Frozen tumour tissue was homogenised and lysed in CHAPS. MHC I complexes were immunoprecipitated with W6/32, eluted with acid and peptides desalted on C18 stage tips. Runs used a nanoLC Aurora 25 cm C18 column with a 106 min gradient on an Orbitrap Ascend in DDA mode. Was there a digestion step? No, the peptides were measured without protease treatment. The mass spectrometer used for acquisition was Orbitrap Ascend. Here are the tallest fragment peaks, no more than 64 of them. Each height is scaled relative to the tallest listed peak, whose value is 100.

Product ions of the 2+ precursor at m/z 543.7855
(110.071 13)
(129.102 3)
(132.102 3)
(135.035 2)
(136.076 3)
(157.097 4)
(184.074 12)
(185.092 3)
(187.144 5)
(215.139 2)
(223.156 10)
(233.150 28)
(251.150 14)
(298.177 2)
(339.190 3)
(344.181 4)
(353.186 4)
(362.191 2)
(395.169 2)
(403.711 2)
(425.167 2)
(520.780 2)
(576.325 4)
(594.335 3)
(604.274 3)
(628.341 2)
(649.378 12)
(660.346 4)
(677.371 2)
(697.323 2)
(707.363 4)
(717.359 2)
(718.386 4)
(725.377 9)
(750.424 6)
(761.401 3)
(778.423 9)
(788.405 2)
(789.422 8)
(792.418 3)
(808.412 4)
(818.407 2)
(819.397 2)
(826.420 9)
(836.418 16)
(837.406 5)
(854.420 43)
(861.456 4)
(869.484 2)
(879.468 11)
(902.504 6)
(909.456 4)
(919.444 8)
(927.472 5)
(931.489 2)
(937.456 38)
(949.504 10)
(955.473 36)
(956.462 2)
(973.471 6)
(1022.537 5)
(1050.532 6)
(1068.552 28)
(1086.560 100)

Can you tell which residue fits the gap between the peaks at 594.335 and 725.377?
The spacing comes out at 131.042. That corresponds to methionine (M), residue mass 131.040.

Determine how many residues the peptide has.
It has 9 residues.

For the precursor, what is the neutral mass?
1085.556 Da, found by subtracting 1.00728 from the m/z and multiplying the difference by 2.

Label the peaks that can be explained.
parent 1086.560, b7 854.420, b8-H2O 937.456, b8 955.473, y2 233.150, y7 836.418, b2 251.150, H immonium 110.071, a2 223.156, y8 949.504, a7 826.420, b6 725.377, a8 927.472, b6-H2O 707.363, y3-H2O 344.181, b5-H2O 576.325, y1 132.102, b5 594.335, y7-H2O 818.407, y3 362.191, y2-H2O 215.139, y7-NH3 819.397, y8-H2O 931.489

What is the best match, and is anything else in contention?
1. HLKNTMETI (0.99)